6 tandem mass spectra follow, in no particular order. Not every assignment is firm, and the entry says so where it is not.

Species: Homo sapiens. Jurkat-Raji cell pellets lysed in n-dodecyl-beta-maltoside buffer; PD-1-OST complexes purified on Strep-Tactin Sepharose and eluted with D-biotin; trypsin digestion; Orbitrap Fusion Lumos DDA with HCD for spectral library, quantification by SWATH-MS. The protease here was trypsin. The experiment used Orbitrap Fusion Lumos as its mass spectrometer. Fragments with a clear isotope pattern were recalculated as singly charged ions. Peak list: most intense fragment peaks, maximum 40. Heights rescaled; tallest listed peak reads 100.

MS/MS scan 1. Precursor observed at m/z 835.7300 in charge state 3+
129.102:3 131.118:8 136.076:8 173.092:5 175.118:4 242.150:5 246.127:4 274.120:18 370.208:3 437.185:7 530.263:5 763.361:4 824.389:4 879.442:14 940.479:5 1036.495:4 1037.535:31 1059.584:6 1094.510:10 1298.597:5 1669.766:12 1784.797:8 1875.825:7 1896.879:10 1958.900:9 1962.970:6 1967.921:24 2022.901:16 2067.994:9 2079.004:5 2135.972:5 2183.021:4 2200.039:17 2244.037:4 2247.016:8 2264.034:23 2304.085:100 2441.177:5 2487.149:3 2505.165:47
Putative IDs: no peptide assigned

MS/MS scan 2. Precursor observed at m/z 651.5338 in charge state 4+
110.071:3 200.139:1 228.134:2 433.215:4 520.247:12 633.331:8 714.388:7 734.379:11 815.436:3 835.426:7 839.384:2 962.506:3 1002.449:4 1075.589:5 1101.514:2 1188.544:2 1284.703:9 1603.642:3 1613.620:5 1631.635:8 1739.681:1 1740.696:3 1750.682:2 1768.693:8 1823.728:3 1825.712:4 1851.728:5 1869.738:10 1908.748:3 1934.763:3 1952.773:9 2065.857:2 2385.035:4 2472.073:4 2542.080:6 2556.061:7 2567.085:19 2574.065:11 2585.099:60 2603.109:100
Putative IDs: {"MSGEC(cam)APNVSVSVSTSHTTISGGGSR and a calcium ion in place of two protons (+37.947 Da), position not fixed by the fragments": "about even, 40%"}
Fragment ions: 110.071 = imm. H, 433.215 = y5, 520.247 = y6, 633.331 = y7, 734.379 = y8, 835.426 = y9, 1603.642 = a16, 1613.620 = b16-H2O, 1631.635 = b16, 1740.696 = a17, 1750.682 = b17-H2O, 1768.693 = b17, 1851.728 = b18-H2O, 1869.738 = b18, 1952.773 = b19-H2O, 2065.857 = b20-H2O, 2385.035 = y24, 2472.073 = y25, 2603.109 = precursor

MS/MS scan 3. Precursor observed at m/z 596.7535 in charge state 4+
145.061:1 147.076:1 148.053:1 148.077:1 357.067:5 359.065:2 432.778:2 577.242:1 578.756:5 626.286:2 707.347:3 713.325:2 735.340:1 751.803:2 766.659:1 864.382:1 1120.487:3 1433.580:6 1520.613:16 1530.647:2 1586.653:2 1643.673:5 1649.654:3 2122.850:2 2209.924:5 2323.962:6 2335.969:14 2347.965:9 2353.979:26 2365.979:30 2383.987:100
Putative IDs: not identified

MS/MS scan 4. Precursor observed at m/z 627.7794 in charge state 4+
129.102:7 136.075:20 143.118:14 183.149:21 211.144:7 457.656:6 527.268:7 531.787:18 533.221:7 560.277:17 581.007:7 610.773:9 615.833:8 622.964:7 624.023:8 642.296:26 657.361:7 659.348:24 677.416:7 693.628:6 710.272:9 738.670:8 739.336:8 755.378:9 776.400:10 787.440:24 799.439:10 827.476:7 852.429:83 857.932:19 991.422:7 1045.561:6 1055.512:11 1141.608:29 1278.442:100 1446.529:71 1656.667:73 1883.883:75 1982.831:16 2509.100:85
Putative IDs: {"STLQDSDEYSNPAPLPLDQHSR with a calcium ion in place of two protons (+37.947 Da); the site is not settled": "about even, 40%"}
Fragment ions: 136.075 = imm. Y, 183.149 = int(PL-CO), 211.144 = int(PL), 527.268 = y4, 531.787 = y9++, 615.833 = y11++, 642.296 = y5, 693.628 = y18+++, 755.378 = y6, 852.429 = y7, 1278.442 = b11, 1446.529 = b13, 1656.667 = b15

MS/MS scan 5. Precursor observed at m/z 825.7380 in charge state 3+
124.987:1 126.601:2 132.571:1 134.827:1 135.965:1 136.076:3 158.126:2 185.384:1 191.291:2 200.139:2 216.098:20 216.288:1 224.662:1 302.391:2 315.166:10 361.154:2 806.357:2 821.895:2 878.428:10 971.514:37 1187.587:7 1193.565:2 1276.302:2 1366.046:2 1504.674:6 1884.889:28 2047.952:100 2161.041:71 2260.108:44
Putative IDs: {"TNVLYELAQYASEPSEQELLR, carrying a sodium ion in place of a proton (+21.982 Da) at an undetermined site": "about even, 40%"}
Fragment ions: 136.076 = imm. Y, 216.098 = b2, 315.166 = b3, 821.895 = y14++, 878.428 = y15++, 971.514 = y8, 1187.587 = y20++, 1884.889 = y16, 2047.952 = y17, 2161.041 = y18, 2260.108 = y19

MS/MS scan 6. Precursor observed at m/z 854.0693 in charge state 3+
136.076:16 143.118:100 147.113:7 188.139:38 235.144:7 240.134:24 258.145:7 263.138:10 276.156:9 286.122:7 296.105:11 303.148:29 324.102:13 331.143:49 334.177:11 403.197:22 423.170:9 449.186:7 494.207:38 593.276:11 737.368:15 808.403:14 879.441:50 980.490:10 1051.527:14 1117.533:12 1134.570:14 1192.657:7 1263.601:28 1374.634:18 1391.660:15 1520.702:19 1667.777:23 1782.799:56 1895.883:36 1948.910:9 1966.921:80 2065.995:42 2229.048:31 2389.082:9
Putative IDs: {"(cam)-WIWYWKNESGTWIQYGEEK": "less likely, 35%"}
Fragment ions: 136.076 = imm. Y, 147.113 = y1, 258.145 = y2-H2O, 276.156 = y2, 1117.533 = b7-NH3, 1134.570 = b7, 1263.601 = b8